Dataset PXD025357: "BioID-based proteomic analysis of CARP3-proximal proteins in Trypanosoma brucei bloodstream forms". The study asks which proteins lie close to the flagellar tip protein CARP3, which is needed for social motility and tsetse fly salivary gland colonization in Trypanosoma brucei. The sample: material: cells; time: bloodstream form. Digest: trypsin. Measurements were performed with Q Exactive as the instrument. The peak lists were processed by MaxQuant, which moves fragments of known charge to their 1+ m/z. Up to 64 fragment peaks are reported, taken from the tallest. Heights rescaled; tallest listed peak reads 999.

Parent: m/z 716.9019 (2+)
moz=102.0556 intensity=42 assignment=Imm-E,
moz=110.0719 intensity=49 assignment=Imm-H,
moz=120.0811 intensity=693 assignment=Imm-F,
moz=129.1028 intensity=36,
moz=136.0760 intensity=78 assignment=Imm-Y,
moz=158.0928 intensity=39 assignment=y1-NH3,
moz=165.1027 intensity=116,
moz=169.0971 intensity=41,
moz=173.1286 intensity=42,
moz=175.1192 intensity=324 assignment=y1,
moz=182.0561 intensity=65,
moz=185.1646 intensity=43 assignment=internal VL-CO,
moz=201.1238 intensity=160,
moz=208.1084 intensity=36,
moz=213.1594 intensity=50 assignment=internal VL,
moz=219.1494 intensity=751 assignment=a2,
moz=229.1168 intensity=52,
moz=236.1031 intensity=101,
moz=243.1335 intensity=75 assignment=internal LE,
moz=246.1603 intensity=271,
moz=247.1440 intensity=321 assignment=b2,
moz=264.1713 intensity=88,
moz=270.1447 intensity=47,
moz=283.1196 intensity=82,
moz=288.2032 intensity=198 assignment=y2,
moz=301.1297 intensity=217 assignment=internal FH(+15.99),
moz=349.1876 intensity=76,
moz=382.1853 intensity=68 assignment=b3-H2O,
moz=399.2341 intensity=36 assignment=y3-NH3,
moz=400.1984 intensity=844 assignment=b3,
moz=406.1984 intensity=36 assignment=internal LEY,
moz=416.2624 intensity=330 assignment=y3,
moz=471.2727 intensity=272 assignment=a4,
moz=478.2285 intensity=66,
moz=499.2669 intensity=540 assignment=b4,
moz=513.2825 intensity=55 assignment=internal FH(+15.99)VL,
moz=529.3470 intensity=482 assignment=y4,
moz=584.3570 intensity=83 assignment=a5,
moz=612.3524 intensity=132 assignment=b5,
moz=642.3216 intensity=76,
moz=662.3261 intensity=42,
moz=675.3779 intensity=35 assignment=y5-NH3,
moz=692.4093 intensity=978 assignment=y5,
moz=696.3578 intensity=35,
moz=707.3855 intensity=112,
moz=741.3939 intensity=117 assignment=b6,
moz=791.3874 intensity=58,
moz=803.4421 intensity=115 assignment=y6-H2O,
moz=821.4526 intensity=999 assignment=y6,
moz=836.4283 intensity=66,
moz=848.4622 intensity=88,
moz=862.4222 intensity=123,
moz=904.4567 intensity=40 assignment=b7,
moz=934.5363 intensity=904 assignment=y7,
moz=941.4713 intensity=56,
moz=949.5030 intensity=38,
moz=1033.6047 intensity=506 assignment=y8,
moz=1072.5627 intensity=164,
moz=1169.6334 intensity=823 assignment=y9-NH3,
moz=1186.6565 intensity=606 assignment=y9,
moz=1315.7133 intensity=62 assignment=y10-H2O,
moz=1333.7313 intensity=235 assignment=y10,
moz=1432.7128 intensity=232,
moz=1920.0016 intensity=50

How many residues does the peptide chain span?
11 amino acid residues.

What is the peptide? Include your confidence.
VFH(+15.99)VLEYLQLR
ID confidence: probable

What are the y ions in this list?
y1, y2, y3, y4, y5, y6, y7, y8, y9 and y10.

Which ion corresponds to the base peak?
Peak at m/z 821.4526, assigned y6: the last 6 residues (EYLQLR), charge 1+.